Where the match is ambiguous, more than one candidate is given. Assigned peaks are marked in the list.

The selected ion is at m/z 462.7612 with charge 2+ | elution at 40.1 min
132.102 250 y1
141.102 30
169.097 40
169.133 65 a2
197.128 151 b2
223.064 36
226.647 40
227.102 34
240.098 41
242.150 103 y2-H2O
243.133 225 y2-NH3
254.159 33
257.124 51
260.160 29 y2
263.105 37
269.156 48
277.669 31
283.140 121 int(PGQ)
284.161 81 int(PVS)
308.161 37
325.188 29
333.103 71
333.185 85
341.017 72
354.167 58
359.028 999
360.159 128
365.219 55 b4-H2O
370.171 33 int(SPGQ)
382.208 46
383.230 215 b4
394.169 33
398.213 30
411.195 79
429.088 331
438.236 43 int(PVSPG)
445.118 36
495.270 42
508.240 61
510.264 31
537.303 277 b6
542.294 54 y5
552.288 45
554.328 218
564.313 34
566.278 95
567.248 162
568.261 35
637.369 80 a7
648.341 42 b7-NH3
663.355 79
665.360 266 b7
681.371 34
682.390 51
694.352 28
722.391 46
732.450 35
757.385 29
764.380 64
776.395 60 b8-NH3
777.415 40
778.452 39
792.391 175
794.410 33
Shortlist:
* VPVSPGQQL [almost certain]
Modified residues: none | Elemental formula: C41H69N11O13 | Error: +0.2 ppm | Intensity explained: 36% | Protein: Zinc finger protein 335 (ZNF335, Q9H4Z2) | Measured neutral mass: 923.508 Da

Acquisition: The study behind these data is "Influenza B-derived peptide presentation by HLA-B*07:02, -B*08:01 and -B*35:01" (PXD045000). The sample is from Homo sapiens. Conditions of this sample: strain: C1R.B*07:02; material: B-lymphoblastoid cells; genotype: transfected with HLA-B*07:02; treatment: uninfected; extract: HLA class I peptides immunopurified with W6/32 antibody; fraction: pool 1. Protease digestion: not performed. Spectra from Q Exactive.